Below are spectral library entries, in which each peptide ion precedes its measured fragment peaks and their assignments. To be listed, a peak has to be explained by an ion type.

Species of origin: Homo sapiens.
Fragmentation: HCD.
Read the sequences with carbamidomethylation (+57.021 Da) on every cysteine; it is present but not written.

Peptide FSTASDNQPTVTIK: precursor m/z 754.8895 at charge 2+
picco 120.0819: 40.0 immonium F;
picco 129.1031: 5.1 y1-H2O;
picco 130.0869: 8.6 y1-NH3;
picco 145.0979: 9.3 TA-CO internal;
picco 147.1141: 25.3 y1;
picco 173.0932: 10.2 TA internal;
picco 207.1145: 14.3 a2;
picco 217.0987: 14.8 b2-H2O;
picco 235.1093: 12.8 b2;
picco 242.1153: 11.6 STA-H2O internal;
picco 243.1106: 3.0 NQ internal;
picco 260.1257: 4.1 STA internal;
picco 260.1987: 5.2 y2;
picco 318.1467: 35.9 b3-H2O;
picco 336.1598: 3.1 b3;
picco 361.2472: 55.0 y3;
picco 388.1490: 2.4 ASDN internal;
picco 389.1848: 13.1 b4-H2O;
picco 399.2261: 2.7 PTVT internal;
picco 445.1691: 3.0 SDNQ internal;
picco 460.3138: 6.7 y4;
picco 512.3146: 3.5 PTVTI internal;
picco 561.3618: 4.2 y5;
picco 628.8351: 28.0 y12-H2O++;
picco 658.4181: 100.0 y6;
picco 705.2860: 3.3 b7-H2O;
picco 746.3683: 3.0 p-NH3++;
picco 769.4536: 13.1 y7-NH3;
picco 786.4777: 13.0 y7;
picco 851.3656: 4.9 b8;
picco 900.5236: 24.7 y8;
picco 1015.5533: 25.0 y9;
picco 1102.5814: 69.3 y10;
picco 1173.6187: 25.3 y11;
picco 1274.6686: 14.3 y12
How sure: secure, 99%

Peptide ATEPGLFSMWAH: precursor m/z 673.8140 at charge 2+
picco 110.0716: 1.0 immonium H;
picco 145.0974: 3.7 a2;
picco 155.0818: 27.4 b2-H2O;
picco 156.0765: 8.6 y1;
picco 173.0926: 9.5 b2;
picco 227.1141: 3.5 y2;
picco 268.1667: 4.4 PGL internal;
picco 284.1245: 36.9 b3-H2O;
picco 302.1349: 4.9 b3;
picco 413.1928: 6.3 y3;
picco 415.2376: 1.5 PGLF internal;
picco 523.2507: 100.0 y9++;
picco 544.2318: 4.5 y4;
picco 551.2849: 3.4 b6-H2O;
picco 569.2926: 5.8 b6;
picco 578.7678: 1.2 y10-H2O++;
picco 587.7714: 10.0 y10++;
picco 631.2655: 18.6 y5;
picco 664.8096: 4.9 p-H2O++;
picco 698.3539: 1.2 b7-H2O;
picco 716.3649: 1.4 b7;
picco 778.3358: 28.5 y6;
picco 891.4182: 5.9 y7;
picco 948.4404: 7.5 y8;
picco 1045.4939: 68.4 y9;
picco 1156.5320: 1.4 y10-H2O;
picco 1174.5343: 3.2 y10
How sure: secure, 99%

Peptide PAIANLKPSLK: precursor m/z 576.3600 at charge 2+
picco 129.1032: 17.5 y1-H2O;
picco 130.0876: 8.2 y1-NH3;
picco 141.1033: 38.2 a2;
picco 147.1138: 15.2 y1;
picco 157.1350: 8.5 AI-CO internal;
picco 169.0985: 100.0 b2;
picco 185.1301: 6.4 AI internal;
picco 186.0891: 3.3 AN internal;
picco 242.1890: 3.1 y2-H2O;
picco 260.1979: 3.1 y2;
picco 282.1833: 37.5 b3;
picco 299.1735: 12.5 IAN internal;
picco 325.2248: 3.6 a4;
picco 347.2307: 5.7 y3;
picco 353.2205: 12.3 b4;
picco 400.2579: 2.6 y7++;
picco 412.2582: 3.3 IANL internal;
picco 426.2736: 11.0 y4-H2O;
picco 435.7766: 9.5 y8++;
picco 444.2851: 67.8 y4;
picco 450.2421: 8.8 b5-NH3;
picco 467.2656: 8.9 b5;
picco 492.3196: 31.3 y9++;
picco 527.8387: 15.8 y10++;
picco 552.3564: 5.6 a6;
picco 554.3727: 2.7 y5-H2O;
picco 563.3243: 6.0 b6-NH3;
picco 567.3641: 5.5 p-H2O++;
picco 567.8563: 11.7 p-NH3++;
picco 572.3801: 26.5 y5;
picco 580.3533: 12.1 b6;
picco 685.4667: 13.3 y6;
picco 708.4436: 7.4 b7;
picco 782.4854: 3.2 y7-NH3;
picco 799.5095: 34.4 y7;
picco 853.5228: 8.7 y8-NH3;
picco 870.5453: 75.9 y8;
picco 966.6100: 2.8 y9-NH3;
picco 983.6336: 37.2 y9;
picco 1005.6216: 6.8 b10;
picco 1054.6754: 20.8 y10
How sure: probable, 90%